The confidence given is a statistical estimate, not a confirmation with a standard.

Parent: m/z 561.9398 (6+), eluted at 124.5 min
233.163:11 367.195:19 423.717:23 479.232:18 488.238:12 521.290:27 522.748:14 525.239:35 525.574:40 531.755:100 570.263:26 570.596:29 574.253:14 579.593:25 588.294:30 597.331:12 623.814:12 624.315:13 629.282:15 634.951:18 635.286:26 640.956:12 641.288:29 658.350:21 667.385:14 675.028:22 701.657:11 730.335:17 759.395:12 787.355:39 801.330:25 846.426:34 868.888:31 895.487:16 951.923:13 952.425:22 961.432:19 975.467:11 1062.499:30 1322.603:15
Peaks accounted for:
- 531.76: y10^2+
- 525.57: b13^3+ isotope
- 787.36: b13^2+
- 525.24: b13^3+
- 846.43: y8
- 868.89: b14^2+
- 588.29: y11^2+
- 1062.50: y10
- 521.29: y5
- 579.59: b14^3+
- 423.72: y8^2+
- 952.43: b16-H2O^2+ isotope
- 658.35: y6
- 479.23: y9-H2O^2+
- 730.34: b12^2+
- 1322.60: b11
- 522.75: y10-H2O^2+
- 624.32: y12^2+ isotope
- 951.92: b16-H2O^2+
- 488.24: y9^2+
- 759.40: y7
- 640.96: b16^3+
- 623.81: y12^2+
- 975.47: y9
Candidate sequences:
* LSHTEDHNQFLHNYPSLSALSESTHSSSIK, probability 0.90
PTMs: none; Formula: C145H220N42O51; Monoisotopic mass: 3365.5913 Da; Error: +1.2 ppm; Bond coverage: 13 of 29; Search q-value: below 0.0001; Order taken from the database: L1-L11, P15-S16, L17-S18, S26-K30

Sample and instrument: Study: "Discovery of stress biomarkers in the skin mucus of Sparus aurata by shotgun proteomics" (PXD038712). Biological source: Sparus aurata. Experimental condition: material: skin mucus; treatment: hypoxia. Proteolysis: trypsin. The spectra were recorded on Q Exactive.